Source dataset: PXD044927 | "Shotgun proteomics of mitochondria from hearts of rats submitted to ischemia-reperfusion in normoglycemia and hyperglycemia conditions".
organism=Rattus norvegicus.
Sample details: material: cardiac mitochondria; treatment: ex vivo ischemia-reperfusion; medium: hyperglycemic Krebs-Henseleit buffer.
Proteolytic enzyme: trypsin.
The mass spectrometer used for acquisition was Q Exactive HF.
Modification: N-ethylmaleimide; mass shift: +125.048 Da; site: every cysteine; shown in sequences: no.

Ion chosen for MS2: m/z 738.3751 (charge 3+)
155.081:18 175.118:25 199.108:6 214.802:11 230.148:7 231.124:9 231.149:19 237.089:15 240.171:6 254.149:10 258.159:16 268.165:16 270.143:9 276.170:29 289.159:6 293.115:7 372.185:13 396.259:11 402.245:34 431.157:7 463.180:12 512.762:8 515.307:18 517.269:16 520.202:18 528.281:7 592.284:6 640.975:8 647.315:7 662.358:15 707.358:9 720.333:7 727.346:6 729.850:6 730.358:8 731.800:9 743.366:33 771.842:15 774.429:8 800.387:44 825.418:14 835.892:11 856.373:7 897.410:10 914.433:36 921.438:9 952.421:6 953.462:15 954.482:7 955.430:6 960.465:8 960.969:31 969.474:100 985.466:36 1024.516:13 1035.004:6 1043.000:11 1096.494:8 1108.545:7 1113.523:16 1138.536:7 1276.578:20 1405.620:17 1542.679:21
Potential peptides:
1) KFPGIKHEYQANGPEDLNR (prob. 0.99)
Modified residues: none
Molecular formula: C98H149N29O30
Calculated mass: 2212.1025 Da
Error: +0.4 ppm
Intensity explained: 67%
Cleavages seen: 15 of 18
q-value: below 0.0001
Measured neutral mass: 2212.103 Da
Peak identities:
ion	m/z
y1	175.118
y2	289.159
y3	402.245
y4	517.269
y6	743.366
y6++	372.185
y7	800.387
y8	914.433
y9	985.466
y10	1113.523
y11	1276.578
y12	1405.620
y13	1542.679
y13++	771.842
y14++	835.892
y17++	969.474
y18++	1043.000
b2	276.170
b12++	707.358
y8-NH3	897.410
y10-NH3	1096.494
y17-H2O++	960.465
y17-NH3++	960.969
b2-H2O	258.159
b13-NH3++	727.346
b17-NH3++	954.482
int. PG	155.081
int. PGI	268.165
int. PGIK	396.259
int. PGIKHE	662.358